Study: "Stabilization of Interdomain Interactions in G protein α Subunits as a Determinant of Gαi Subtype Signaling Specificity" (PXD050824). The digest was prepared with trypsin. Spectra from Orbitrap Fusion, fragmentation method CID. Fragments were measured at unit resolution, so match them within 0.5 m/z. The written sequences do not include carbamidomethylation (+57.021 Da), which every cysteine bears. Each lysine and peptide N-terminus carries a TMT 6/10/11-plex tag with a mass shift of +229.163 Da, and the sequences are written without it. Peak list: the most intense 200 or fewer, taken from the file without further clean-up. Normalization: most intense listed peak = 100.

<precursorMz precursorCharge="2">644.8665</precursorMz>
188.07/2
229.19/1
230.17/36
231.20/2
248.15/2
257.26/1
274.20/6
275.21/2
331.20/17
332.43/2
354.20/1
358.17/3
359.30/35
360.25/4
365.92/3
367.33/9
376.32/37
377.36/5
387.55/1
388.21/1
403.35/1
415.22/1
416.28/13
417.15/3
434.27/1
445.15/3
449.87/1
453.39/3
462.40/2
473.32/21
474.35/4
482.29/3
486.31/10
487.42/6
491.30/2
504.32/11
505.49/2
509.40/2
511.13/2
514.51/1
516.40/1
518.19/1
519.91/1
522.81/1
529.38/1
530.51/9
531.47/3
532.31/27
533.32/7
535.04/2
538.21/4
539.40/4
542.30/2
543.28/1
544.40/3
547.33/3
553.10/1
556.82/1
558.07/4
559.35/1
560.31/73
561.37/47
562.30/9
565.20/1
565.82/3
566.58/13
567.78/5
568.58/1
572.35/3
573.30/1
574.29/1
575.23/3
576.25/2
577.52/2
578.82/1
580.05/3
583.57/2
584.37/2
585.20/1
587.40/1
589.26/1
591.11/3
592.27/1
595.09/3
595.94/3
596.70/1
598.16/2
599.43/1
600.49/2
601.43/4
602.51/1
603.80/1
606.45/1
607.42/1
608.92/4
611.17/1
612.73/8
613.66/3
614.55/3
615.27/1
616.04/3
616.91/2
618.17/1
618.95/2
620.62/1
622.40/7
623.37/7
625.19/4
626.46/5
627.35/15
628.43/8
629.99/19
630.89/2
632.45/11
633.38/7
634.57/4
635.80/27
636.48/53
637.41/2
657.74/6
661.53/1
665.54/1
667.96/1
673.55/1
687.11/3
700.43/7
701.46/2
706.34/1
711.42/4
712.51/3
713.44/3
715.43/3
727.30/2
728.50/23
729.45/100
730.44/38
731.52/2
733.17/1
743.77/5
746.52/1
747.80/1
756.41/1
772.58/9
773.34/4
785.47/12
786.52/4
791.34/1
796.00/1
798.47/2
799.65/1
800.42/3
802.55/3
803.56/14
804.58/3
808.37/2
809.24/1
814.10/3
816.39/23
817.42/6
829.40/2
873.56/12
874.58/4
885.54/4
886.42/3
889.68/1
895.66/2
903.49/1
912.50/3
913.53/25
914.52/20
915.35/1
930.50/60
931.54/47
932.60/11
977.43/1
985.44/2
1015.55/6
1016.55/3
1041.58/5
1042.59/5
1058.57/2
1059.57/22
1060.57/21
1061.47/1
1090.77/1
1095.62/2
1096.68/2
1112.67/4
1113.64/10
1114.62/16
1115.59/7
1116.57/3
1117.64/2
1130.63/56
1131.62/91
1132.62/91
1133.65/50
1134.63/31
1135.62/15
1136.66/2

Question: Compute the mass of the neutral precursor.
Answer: The calculation (m/z − 1.00728) × 2 returns 1287.718 Da.

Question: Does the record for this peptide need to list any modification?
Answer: No modifications to list.

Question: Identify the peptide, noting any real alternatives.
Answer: EGGSPAGQK
Reliability: almost certain, 99%

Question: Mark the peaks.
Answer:
331.20 → a1
359.30 → b1
360.25 → b1 M+1
376.32 → y1
377.36 → y1 M+1
416.28 → b2
417.15 → b2 M+1
473.32 → b3
474.35 → b3 M+1
486.31 → y2-H2O
504.32 → y2
505.49 → y2 M+1
532.31 → a4
542.30 → b4-H2O
544.40 → y3-NH3
560.31 → b4
632.45 → y4
635.80 → parent-H2O++
728.50 → b6
729.45 → y5
730.44 → y5 M+1
785.47 → b7
786.52 → b7 M+1
816.39 → y6
817.42 → y6 M+1
873.56 → y7
874.58 → y7 M+1
912.50 → y8-H2O
913.53 → b8
930.50 → y8